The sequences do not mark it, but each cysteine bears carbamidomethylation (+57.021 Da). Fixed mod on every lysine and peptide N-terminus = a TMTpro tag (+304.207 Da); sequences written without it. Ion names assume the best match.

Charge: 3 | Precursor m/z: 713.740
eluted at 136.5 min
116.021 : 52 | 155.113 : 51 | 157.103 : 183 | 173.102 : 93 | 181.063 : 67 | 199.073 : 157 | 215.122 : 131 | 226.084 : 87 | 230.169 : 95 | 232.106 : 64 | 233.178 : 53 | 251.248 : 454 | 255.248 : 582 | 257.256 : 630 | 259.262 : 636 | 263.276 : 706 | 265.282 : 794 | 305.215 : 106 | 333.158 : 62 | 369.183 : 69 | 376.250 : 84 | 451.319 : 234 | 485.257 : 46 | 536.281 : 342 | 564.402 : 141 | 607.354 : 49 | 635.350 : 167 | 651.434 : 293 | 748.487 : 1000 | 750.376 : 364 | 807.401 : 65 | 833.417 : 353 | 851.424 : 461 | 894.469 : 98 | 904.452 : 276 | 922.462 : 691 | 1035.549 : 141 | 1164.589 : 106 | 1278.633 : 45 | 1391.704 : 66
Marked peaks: [(305.215, "intact tag"), (376.250, "b1"), (451.319, "y1"), (536.281, "b2"), (564.402, "y2"), (607.354, "a3"), (635.350, "b3"), (651.434, "y3"), (748.487, "y4"), (750.376, "b4"), (833.417, "b5-H2O"), (851.424, "b5"), (894.469, "a6"), (904.452, "b6-H2O"), (922.462, "b6"), (1035.549, "b7"), (1164.589, "b8"), (1278.633, "b9"), (1391.704, "b10")]
Rank 1: ACVDTALENLPSLK (prob. 0.99)
Theoretical neutral mass: 2138.1902 Da
Matched intensity: 50%
Backbone bonds with an ion: 13 of 13
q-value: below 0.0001
Neutral mass: 2138.198 Da
Residues the ladder does not order: none

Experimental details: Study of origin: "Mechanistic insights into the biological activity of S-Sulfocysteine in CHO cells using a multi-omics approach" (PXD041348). Source organism: Cricetulus griseus. Conditions of this sample: run type: fraction series; strain: CHO-K1 GS; material: cells; extract: tryptic peptides, high pH reversed-phase fraction; fraction: fraction 3. Cleavage enzyme: trypsin. Mass spectrometer used: timsTOF Pro.